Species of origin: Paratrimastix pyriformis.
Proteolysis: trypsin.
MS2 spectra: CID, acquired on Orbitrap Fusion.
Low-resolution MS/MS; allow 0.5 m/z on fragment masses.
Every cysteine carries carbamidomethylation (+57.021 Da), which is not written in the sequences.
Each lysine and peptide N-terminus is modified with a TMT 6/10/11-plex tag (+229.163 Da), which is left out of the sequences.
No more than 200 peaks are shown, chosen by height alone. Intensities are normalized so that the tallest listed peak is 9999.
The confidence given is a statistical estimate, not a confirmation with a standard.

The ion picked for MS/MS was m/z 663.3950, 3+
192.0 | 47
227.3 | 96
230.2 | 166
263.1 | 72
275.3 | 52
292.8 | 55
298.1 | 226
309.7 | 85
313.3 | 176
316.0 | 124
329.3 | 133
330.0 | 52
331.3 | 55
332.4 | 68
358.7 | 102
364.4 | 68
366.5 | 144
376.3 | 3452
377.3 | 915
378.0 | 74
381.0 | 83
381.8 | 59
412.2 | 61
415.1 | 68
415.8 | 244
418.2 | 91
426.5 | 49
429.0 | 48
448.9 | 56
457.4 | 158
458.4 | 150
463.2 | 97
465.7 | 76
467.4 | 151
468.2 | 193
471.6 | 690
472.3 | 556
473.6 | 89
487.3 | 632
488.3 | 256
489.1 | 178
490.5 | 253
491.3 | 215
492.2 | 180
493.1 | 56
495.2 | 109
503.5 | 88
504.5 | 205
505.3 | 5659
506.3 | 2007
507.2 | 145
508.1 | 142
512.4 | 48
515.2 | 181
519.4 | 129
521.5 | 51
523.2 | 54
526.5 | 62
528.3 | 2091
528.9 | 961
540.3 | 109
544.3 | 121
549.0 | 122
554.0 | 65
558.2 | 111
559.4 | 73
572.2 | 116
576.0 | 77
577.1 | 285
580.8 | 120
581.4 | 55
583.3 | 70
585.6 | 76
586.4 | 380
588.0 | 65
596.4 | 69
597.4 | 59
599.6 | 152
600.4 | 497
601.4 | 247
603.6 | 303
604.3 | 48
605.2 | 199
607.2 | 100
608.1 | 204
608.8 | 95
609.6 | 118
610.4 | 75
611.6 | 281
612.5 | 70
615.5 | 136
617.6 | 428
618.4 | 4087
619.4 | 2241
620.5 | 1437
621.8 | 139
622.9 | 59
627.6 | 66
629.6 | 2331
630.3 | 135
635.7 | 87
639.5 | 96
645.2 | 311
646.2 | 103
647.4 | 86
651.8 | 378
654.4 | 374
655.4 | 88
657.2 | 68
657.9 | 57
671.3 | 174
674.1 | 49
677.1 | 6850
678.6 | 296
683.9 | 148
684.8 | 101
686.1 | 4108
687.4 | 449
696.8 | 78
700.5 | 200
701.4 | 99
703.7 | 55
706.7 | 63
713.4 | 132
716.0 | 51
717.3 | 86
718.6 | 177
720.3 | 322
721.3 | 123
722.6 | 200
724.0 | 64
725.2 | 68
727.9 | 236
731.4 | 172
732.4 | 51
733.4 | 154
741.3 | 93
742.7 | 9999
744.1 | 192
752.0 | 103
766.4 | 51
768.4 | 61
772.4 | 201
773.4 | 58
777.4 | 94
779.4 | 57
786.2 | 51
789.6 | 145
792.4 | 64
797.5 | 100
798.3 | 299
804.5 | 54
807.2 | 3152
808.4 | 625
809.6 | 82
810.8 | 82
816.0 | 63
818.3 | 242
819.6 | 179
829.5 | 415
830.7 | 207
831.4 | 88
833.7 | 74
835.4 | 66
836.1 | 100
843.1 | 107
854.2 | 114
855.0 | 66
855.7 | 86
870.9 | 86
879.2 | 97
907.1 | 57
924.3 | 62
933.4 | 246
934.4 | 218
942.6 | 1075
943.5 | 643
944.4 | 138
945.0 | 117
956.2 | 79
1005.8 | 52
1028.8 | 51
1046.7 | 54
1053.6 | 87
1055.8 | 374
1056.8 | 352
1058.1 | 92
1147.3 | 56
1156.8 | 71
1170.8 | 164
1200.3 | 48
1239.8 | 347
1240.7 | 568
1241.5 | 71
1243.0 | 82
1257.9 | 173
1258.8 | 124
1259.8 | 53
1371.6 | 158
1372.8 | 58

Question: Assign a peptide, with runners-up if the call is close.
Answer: VQSLDGLIDSLLEK [0.99]

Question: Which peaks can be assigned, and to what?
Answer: 376.3 y1, 377.3 y1 M+1, 487.3 y2-H2O, 505.3 y2, 506.3 y2 M+1, 528.3 b8(2+), 618.4 y3, 629.6 b10(2+), 677.1 b11-H2O(2+), 686.1 b11(2+), 742.7 b12(2+), 772.4 b5, 773.4 b5 M+1, 807.2 b13(2+), 829.5 b6, 933.4 y6, 942.6 b7, 943.5 b7 M+1

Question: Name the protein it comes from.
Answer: DNA double-strand break repair Rad50 ATPase (PAPYR_5885, A0ABQ8UKV2), residues 2264 to 2277.

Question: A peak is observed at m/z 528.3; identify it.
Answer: m/z 528.3 is assigned as b8(2+), that is, the first 8 residues (VQSLDGLI), charge 2+.

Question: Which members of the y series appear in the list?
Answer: y1, y2, y3 and y6.